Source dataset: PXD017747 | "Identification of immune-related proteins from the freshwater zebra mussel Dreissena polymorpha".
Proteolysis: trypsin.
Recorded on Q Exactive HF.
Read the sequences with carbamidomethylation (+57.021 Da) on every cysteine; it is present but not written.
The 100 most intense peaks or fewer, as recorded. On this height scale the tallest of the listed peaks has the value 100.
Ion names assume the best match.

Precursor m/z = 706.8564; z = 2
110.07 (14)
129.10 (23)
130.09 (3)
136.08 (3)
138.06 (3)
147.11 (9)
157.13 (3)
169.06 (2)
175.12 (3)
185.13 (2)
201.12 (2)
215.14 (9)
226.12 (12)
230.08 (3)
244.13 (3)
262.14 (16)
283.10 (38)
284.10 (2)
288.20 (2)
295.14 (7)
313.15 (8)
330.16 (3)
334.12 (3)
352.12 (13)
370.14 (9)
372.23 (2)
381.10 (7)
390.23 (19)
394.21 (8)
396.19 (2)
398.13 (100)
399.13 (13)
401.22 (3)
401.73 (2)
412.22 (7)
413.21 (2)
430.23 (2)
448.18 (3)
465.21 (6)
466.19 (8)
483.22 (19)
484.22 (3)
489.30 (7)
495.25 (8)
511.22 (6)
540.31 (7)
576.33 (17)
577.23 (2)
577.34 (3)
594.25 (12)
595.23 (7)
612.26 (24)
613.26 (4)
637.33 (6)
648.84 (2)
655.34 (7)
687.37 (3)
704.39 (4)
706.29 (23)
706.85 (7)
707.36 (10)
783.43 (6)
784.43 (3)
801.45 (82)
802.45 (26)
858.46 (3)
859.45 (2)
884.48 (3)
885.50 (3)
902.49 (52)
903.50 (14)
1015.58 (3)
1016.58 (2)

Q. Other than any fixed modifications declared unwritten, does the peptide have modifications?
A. Yes. Mods: cyclisation to pyroglutamate on the N-terminus.

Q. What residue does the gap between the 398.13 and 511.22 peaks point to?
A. Observed difference: 113.09. Matching residue: leucine or isoleucine (L/I). Residue mass: 113.08.

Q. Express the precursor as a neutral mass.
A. 1411.698 Da, the result of (m/z minus 1.00728) times 2.

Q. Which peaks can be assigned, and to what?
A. 147.11 y1+, 262.14 y2+, 390.23 y3+, 489.30 y4+, 576.33 y5+, 704.39 y6+, 801.45 y7+, 401.22 y7++, 902.49 y8+, 1015.58 y9+, 169.06 b2+, 283.10 b3+, 398.13 b4+, 511.22 b5+, 612.26 b6+, 129.10 y1-H2O+, 130.09 y1-NH3+, 244.13 y2-H2O+, 372.23 y3-H2O+, 687.37 y6-NH3+, 783.43 y7-H2O+, 884.48 y8-H2O+, 381.10 b4-NH3+, 594.25 b6-H2O+, 595.23 b6-NH3+, 370.14 a4+, 483.22 a5+, 706.85 p++, 215.14 int IT, 226.12 int PQ, 230.08 int ND, 295.14 int PQS-H2O, 313.15 int PQS, 330.16 int DIT, 412.22 int PQSV, 430.23 int SVKD, 540.31 int PQSVK, 655.34 int PQSVKD, 284.10 b3+ isotope, 399.13 b4+ isotope, 401.73 y7++ isotope, 484.22 a5+ isotope, 613.26 b6+ isotope, 802.45 y7+ isotope, 903.50 y8+ isotope, 1016.58 y9+ isotope

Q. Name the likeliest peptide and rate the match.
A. [Gln->pyro-Glu]-QGNDITPQSVKDK, probability 99%

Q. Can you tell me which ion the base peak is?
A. The peak at m/z 398.13 is the ion b4+, which here means the first 4 residues (QGND), charge 1+.

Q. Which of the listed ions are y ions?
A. y1, y2, y3, y4, y5, y6, y7, y8 and y9.

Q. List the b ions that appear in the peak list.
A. b2, b3, b4, b5 and b6.